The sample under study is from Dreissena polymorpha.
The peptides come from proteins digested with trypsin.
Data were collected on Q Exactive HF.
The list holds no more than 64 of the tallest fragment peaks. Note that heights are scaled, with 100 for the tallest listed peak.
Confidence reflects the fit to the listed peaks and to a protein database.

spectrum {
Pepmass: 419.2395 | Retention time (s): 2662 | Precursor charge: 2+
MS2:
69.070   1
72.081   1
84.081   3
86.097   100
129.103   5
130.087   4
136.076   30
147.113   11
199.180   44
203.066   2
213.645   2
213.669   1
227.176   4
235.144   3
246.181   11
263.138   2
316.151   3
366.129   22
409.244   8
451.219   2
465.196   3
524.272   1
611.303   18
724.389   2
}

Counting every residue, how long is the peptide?
Number of residues: 7.

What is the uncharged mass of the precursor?
The calculation (m/z − 1.00728) × 2 returns 836.464 Da.

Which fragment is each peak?
147.113 is y1 | 246.181 is y2 | 409.244 is y3 | 524.272 is y4 | 611.303 is y5 | 724.389 is y6 | 227.176 is b2 | 129.103 is y1-H2O | 130.087 is y1-NH3 | 199.180 is a2 | 203.066 is int(SD) | 235.144 is int(YV-CO) | 263.138 is int(YV) | 316.151 is int(ISD) | 366.129 is int(SDY) | 465.196 is int(SDYV) | 72.081 is imm. V | 84.081 is imm. K-NH3 | 86.097 is imm. L/I | 136.076 is imm. Y

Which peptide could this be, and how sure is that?
LISDYVK (confidence 99%)

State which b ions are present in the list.
b2.

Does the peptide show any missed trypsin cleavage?
Missed cleavages: none.

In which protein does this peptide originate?
Uncharacterized protein (DPMN_145644, A0A9D4J1D9), residues 197 to 203; the same sequence is also encoded elsewhere (other genes: 3).

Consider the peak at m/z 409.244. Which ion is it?
Peak at m/z 409.244, assigned y3: the last 3 residues (YVK), charge 1+.